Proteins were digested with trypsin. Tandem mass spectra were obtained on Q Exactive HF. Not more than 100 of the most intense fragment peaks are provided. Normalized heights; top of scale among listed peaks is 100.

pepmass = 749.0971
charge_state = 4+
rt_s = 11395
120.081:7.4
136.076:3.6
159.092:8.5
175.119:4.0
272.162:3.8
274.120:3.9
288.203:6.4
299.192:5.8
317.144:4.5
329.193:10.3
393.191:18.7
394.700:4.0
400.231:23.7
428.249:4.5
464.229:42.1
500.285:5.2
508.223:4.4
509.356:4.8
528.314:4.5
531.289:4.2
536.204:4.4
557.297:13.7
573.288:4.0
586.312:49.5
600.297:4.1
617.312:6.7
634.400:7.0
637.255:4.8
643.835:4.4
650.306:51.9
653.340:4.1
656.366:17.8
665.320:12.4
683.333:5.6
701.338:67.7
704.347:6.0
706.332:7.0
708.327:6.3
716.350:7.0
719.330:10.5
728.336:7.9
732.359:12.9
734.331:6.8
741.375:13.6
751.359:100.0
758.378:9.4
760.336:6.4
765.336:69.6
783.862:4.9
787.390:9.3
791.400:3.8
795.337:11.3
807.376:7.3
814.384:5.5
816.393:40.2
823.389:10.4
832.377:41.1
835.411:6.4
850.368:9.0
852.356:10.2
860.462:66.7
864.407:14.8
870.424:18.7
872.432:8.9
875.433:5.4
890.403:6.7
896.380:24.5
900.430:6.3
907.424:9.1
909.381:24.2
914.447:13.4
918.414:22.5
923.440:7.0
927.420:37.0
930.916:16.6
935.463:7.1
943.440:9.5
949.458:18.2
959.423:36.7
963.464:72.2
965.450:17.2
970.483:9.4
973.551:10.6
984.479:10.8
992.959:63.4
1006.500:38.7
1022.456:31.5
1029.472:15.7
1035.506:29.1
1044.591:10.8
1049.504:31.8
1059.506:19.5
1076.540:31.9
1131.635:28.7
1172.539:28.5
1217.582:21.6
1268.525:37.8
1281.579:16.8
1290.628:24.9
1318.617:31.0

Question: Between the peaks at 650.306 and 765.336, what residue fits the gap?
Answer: Difference 115.030, in line with aspartate (D) (residue mass 115.027).

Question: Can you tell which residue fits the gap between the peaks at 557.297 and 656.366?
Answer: The distance between the peaks is 99.069, which fits the residue mass of valine (V), 99.068.

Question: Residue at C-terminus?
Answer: Arginine, i.e. R.

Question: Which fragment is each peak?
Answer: 175.119 = y1+ +R; 393.191 = y3+ +AM[+15.9949]; 464.229 = y4+ +A; 650.306 = y5+ +W; 765.336 = y6+ +D; 896.380 = y7+ +M; 1281.579 = y12+; 760.336 = y14++ +HT; 930.916 = y17++ +PDE; 959.423 = y18++ +G; 428.249 = b4+; 557.297 = b5+ +E; 656.366 = b6+ +V; 816.393 = b7+ +C[+57.0215]; 963.464 = b8+ +F; 1076.540 = b9+ +L; 992.959 = b19++; 1049.504 = b20++ +L; 1172.539 = b22++ +MD; 329.193 = y3-CH4SO+; 400.231 = y4-CH4SO+; 586.312 = y5-CH4SO+; 317.144 = y5-NH3++; 701.338 = y6-CH4SO+; 832.377 = y7-CH4SO+; 1217.582 = y12-CH4SO+; 1318.617 = y13-CH4SO+; 1059.506 = b9-NH3+; 927.420 = b17-NH3++; 935.463 = a8+; 637.255 = PDEHTG internal; 120.081 = imm(F); 159.092 = imm(W)

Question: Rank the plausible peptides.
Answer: LGKEEVC[+57.0215]FLGPDEHTGTGGLMDWAAM[+15.9949]R
P(correct): 99%
Alternatives: none